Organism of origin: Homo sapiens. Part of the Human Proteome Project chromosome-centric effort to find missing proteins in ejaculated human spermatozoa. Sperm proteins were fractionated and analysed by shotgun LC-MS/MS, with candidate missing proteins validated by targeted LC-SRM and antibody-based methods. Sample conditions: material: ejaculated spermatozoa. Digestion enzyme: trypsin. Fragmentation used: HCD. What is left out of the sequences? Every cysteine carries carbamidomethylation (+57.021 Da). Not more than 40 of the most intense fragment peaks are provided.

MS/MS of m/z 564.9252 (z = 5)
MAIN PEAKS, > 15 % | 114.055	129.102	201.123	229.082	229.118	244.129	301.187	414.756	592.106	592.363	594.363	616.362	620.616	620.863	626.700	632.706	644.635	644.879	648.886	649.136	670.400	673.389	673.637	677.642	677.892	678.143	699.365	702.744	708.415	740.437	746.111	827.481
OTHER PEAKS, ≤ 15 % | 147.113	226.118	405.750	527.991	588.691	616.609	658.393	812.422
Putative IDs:
1) [Acetyl]-ADLDKLNIDSIIQRLLEVRGSKPGK: 99%
Elemental formula: C123H214N36O39; Monoisotopic mass: 2819.5869 Da; Mass error: +1.0 ppm; Cleavages seen: 11 of 24
Labelled peaks: y1 at 147.11; y3 at 301.19; y8²⁺ at 414.76; y11²⁺ at 592.36; y16³⁺ at 594.36; y17³⁺ at 632.71; y19³⁺ at 708.42; y20³⁺ at 746.11; b1 at 114.06; b2 at 229.08; b7 at 812.42; y1-H2O at 129.10; y8-H2O²⁺ at 405.75